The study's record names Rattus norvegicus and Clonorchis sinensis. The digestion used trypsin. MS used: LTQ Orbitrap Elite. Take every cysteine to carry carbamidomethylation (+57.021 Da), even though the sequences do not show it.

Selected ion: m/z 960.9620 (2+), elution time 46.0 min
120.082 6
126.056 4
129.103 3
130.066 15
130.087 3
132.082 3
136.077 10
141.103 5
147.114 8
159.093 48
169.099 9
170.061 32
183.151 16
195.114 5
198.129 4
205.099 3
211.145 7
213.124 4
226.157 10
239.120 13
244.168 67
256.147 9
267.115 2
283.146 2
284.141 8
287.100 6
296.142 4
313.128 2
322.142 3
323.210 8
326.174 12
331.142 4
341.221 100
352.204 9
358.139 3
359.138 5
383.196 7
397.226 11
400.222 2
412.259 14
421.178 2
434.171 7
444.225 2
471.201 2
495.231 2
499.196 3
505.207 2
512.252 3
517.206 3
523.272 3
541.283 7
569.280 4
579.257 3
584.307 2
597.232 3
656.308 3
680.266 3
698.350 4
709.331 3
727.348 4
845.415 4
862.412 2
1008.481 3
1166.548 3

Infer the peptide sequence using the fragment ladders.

The neutral mass of the precursor (m/z 960.9620, 2+) is 1919.909 Da.

y-ion series, C-terminus onward, starting at 19.018 (water plus a proton):
y1 147.114: +128.096 = K
y2 244.168: +97.054 = P
y3 341.221: +97.053 = P
y4 412.259: +71.038 = A
y6 584.307: +172.048 = a gap that may be D + G (this step gives no order)
y(n) 698.350: +114.043 = maybe N, or G + G
y(n) 845.415: +147.065 = F
y(n) 1008.481: +163.066 = Y
y(n) 1166.548: +158.067 = a gap that may be A + S, or G + T (this step gives no order)
Delta mass, final y ion to intact peptide (MH+): 754.37 = a stretch of undetermined residues

With a proton (1.007) as the starting point, the b ladder from the N-terminus reads:
b2 284.141: +283.134 = a gap that may be P + W (this step gives no order)
b3 397.226: +113.085 = L/I
b4 512.252: +115.026 = maybe D
b5 569.280: +57.028 = G

The complement of y 1166.548 lies 186.10 from b 569.280: W

So far the sequence reads <283.134>L<115.026>GW<158.067>YF<114.043><172.048>APPK, with masses in place of the unread parts. L is written for L/I.

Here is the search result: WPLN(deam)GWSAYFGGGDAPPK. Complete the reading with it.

283.134: WP, 283.132 by calculation
115.026: N(deam), 115.027 by calculation
158.067: SA, 158.069 by calculation
114.043: GG, 114.043 by calculation
172.048: GD, 172.048 by calculation
Total: 1919.884 Da calculated, 1919.909 Da from the precursor.

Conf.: 99%
Identified fragments: 120.082 [Imm-F]; 129.103 [y1-H2O]; 130.087 [y1-NH3]; 136.077 [Imm-Y]; 141.103 [int AP-CO]; 147.114 [y1]; 159.093 [Imm-W]; 169.099 [int AP]; 183.151 [int PL-CO]; 195.114 [int PP]; 205.099 [int FG]; 211.145 [int PL]; 226.157 [y2-H2O]; 244.168 [y2]; 256.147 [a2]; 284.141 [b2]; 287.100 [int GGGD]; 322.142 [int SAY]; 323.210 [y3-H2O]; 326.174 [int PLN(deam)]; 331.142 [int GWS]; 341.221 [y3]; 359.138 [int N(deam)GW]; 383.196 [int PLN(deam)G]; 397.226 [b3]; 412.259 [y4]; 495.231 [b4-NH3]; 512.252 [b4]; 541.283 [a5]; 569.280 [b5]; 584.307 [y6]; 656.308 [int PLN(deam)GWS]; 698.350 [y8]; 845.415 [y9]; 1008.481 [y10]; 1166.548 [y12]